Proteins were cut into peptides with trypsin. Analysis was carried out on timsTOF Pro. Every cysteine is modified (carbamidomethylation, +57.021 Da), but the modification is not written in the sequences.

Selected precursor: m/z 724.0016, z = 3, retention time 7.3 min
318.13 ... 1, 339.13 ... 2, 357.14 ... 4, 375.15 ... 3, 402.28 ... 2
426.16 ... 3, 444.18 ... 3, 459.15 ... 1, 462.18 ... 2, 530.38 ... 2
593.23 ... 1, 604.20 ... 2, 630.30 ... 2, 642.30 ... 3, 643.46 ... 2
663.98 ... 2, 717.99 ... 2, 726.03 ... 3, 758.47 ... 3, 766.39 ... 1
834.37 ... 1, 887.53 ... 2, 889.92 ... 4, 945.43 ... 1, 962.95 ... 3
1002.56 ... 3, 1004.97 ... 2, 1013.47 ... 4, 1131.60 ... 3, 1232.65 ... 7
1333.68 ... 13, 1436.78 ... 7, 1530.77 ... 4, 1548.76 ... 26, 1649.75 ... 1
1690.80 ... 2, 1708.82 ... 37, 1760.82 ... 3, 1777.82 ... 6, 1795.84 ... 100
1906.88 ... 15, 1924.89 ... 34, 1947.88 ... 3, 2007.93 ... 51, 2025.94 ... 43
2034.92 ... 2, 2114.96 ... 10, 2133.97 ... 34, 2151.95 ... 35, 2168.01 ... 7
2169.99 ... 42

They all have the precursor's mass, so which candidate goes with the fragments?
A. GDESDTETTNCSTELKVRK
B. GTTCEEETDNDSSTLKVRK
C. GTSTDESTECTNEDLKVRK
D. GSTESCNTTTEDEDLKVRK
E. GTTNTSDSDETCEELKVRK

D
The b and y ion matches total 3 for A, 3 for B, 8 for C, 16 for D and 3 for E.

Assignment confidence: firm
Ion assignments: 357.14 -> b4-H2O+, 375.15 -> b4+, 402.28 -> y3+, 444.18 -> b5-H2O+, 462.18 -> b5+, 530.38 -> y4+, 604.20 -> b6-H2O+, 642.30 -> y16+++, 643.46 -> y5+, 717.99 -> p-H2O+++, 766.39 -> y13-NH3++, 887.53 -> y7+, 889.92 -> y15-NH3++, 962.95 -> y16++, 1002.56 -> y8+, 1004.97 -> y17-NH3++, 1013.47 -> y17++, 1131.60 -> y9+, 1232.65 -> y10+, 1333.68 -> y11+, 1530.77 -> y13-H2O+, 1690.80 -> y14-H2O+, 1708.82 -> y14+, 1777.82 -> y15-H2O+, 1795.84 -> y15+, 1906.88 -> y16-H2O+, 1924.89 -> y16+, 2007.93 -> y17-H2O+, 2025.94 -> y17+, 2169.99 -> p+